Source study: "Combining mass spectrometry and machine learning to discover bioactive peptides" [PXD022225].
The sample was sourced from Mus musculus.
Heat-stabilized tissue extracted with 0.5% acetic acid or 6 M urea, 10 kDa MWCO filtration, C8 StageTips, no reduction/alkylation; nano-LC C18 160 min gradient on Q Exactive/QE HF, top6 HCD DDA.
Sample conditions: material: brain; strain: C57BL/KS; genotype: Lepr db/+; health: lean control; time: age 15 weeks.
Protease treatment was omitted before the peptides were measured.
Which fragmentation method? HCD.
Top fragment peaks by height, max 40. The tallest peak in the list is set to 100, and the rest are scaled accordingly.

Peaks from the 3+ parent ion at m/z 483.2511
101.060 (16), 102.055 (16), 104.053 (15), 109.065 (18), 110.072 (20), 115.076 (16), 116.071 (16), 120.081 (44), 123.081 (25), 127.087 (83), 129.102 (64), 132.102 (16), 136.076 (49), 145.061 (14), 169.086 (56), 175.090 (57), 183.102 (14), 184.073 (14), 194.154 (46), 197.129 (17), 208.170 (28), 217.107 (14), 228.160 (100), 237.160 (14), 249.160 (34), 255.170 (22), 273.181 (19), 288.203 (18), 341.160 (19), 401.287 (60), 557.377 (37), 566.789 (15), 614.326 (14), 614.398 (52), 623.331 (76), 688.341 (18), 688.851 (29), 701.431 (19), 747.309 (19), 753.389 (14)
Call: AMERDGSSGGVIRL (0.99)
Formula: C58H102N20O21S
Calculated monoisotopic mass: 1446.7249 Da
Mass error: +4.5 ppm
Share of listed intensity explained: 35%
Bonds covered: 8 of 13
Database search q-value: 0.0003
Observed mass: 1446.731 Da
Fragment annotation:
623.331	y12++
401.287	y3
175.090	a2
614.398	y6
557.377	y5
688.851	y13++
747.309	b7
701.431	y7
288.203	y2
132.102	y1
102.055	E immonium
104.053	M immonium
614.326	y12-H2O++